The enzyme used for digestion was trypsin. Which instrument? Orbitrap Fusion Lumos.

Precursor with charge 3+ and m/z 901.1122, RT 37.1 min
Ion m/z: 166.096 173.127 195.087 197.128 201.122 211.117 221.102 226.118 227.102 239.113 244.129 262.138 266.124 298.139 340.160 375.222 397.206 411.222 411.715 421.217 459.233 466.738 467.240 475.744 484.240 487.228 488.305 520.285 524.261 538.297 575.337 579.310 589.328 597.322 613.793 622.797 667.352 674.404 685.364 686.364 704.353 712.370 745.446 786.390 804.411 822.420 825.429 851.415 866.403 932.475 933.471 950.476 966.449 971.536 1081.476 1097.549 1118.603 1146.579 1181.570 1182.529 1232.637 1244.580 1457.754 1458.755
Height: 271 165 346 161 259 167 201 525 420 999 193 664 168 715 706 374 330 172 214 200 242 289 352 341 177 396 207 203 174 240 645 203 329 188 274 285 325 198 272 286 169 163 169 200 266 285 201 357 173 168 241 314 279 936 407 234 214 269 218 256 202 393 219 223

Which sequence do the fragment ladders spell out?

Precursor: m/z 901.1122; charge: 3+; neutral mass: 2700.315 Da.

For the y series, read from the C-terminus and start from water plus a proton (19.018):
y2 262.138: +243.120 = maybe D + K, or G + W, or R + S; order not shown
y3 375.222: +113.084 = L/I
y4 488.305: +113.083 = L/I
y5 575.337: +87.032 = S
y6 674.404: +99.067 = V
y7 745.446: +71.042 = A
y9 971.536: +226.090 = maybe E + P; order not shown
y10 1118.603: +147.067 = F
y11 1232.637: +114.034 = N
y13 1457.754: +225.117 = maybe P + Q; order not shown
Interval from the last y ion to the full peptide (MH+): 1243.57 = a gap, not read here

b series, N-terminal end first, starting from the mass of a proton (1.007):
b2 239.113: +238.106 = maybe H + T; order not shown
b3 340.160: +101.047 = T
b5 538.297: +198.137 = a gap consistent with V + V
b6 685.364: +147.067 = F
b7 822.420: +137.056 = H
b8 950.476: +128.056 = Q
b9 1097.549: +147.073 = F
b10 1244.580: +147.031 = M(+15.99)

Putting the steps together: <238.106>T<198.137>FHQFM(ox)<225.117>NF<226.090>AVSLL<243.120>. This is not a full sequence. L is written for L/I.

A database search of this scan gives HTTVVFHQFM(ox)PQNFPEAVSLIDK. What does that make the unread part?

HT weighs 238.107, for the gap of 238.106.
VV weighs 198.137, for the gap of 198.137.
PQ weighs 225.111, for the gap of 225.117.
PE weighs 226.095, for the gap of 226.090.
DK weighs 243.122, for the gap of 243.120.
Calculated mass 2700.337 Da; observed 2700.315 Da.

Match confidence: very high
Marked peaks:
- int(TV-CO), 173.127
- int(TV), 201.122
- a2, 211.117
- b2-H2O, 221.102
- int(PQ), 226.118
- int(PE), 227.102
- b2, 239.113
- y2-H2O, 244.129
- y2, 262.138
- int(HQ), 266.124
- int(PEA), 298.139
- b3, 340.160
- y3, 375.222
- int(PEAV), 397.206
- b7++, 411.715
- b4-H2O, 421.217
- b8-H2O++, 466.738
- b8++, 475.744
- int(PEAVS), 484.240
- int(PQNF), 487.228
- y4, 488.305
- b5-H2O, 520.285
- b5, 538.297
- y5, 575.337
- int(PEAVSL), 597.322
- b10-H2O++, 613.793
- b10++, 622.797
- b6-H2O, 667.352
- y6, 674.404
- b6, 685.364
- y7, 745.446
- b7-H2O, 804.411
- b7, 822.420
- b8-H2O, 932.475
- b8, 950.476
- y9, 971.536
- b9, 1097.549
- y10, 1118.603
- y11, 1232.637
- b10, 1244.580
- y13, 1457.754
- y13 M+1, 1458.755
Apparently also in the isolation window: VPVVGGHSEAVNVEFTNDFDVSEVR (3+), giving b2 197.128, y5 589.328, y6 704.353, b10 933.471, y8 966.449, b12 1146.579